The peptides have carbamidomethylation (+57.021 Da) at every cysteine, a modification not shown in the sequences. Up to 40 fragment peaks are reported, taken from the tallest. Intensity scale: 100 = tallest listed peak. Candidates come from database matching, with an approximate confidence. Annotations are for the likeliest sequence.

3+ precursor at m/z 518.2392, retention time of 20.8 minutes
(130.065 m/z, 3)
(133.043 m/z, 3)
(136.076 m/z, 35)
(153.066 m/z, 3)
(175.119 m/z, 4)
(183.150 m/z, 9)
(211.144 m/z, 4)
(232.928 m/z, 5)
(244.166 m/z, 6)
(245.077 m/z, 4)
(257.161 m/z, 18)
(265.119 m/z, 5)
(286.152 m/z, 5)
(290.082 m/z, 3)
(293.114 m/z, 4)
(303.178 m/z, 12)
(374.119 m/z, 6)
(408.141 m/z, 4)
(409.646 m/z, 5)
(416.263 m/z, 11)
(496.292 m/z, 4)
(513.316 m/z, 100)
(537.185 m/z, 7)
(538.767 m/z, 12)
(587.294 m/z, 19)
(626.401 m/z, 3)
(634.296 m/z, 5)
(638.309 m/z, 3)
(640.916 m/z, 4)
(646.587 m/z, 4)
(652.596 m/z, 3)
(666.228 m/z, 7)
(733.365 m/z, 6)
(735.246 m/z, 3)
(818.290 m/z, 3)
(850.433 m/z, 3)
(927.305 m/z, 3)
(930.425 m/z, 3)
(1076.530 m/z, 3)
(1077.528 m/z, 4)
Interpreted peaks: 175.119 = y1; 303.178 = y3; 416.263 = y4; 513.316 = y5; 257.161 = y5++; 626.401 = y6; 293.114 = b2; 408.141 = b3; 537.185 = b4; 666.228 = b5; 927.305 = b7; 286.152 = y3-NH3; 496.292 = y5-NH3; 265.119 = a2; 183.150 = internal LP-CO; 211.144 = internal LP; 245.077 = internal ED; 290.082 = internal EC; 374.119 = internal EDE; 133.043 = imm(C(cam)); 136.076 = imm(Y)
Possible peptides:
- YEDEECTLPIAGR | 0.99
Chemical formula: C65H101N17O25S | Calculated mass: 1551.6875 Da | Intensity explained: 72% | Backbone bonds with an ion: 9 of 12 | Protein: Fibrillin-1 (FBN1, P35555) | Position in protein: 962-974

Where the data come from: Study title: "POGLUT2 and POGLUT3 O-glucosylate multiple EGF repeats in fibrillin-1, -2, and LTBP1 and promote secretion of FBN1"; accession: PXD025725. Sample source (organism): Homo sapiens. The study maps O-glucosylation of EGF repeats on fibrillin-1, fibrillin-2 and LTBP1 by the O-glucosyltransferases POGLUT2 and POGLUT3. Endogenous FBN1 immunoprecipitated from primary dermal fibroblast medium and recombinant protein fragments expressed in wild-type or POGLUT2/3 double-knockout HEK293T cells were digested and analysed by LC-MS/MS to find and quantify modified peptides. The digesting enzyme was trypsin. Acquisition: HCD on Q Exactive.